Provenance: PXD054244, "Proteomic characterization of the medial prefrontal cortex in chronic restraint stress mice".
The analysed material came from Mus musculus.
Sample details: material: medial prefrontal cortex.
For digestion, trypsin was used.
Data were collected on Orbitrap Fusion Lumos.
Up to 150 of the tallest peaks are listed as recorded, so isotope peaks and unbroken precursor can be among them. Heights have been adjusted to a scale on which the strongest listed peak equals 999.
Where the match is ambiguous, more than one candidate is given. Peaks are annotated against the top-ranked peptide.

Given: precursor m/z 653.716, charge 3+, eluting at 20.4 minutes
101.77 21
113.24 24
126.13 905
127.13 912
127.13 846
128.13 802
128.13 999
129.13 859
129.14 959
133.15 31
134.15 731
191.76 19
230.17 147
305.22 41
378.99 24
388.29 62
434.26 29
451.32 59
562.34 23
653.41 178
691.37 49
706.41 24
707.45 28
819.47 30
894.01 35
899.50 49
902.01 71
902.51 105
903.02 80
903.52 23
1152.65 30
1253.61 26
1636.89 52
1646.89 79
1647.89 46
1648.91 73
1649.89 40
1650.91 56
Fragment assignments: y(1) at 451.32; y(3) at 707.45; b(3) at 691.37; b(4)²⁺ at 562.34; y(4)-NH3 at 819.47; cleaved tag at 305.22; reporter at 126.13; reporter at 127.13; reporter at 127.13; reporter at 128.13; reporter at 128.13; reporter at 129.13; reporter at 129.14; reporter at 133.15; reporter at 134.15
Likeliest peptide: (+304.21)-EQEK(+304.21)EQQK(+304.21) (confidence 99%)
Modifications: a TMTpro tag on the N-terminus, a TMTpro tag on K4 and a TMTpro tag on K8; Elemental formula: C66[13C]21H146N16[15N]6O27; Explained intensity: 85%; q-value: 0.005; Protein match: TBC1 domain family member 10B (Tbc1d10b, Q8BHL3); Organism: Mus musculus; Precursor neutral mass: 1958.126 Da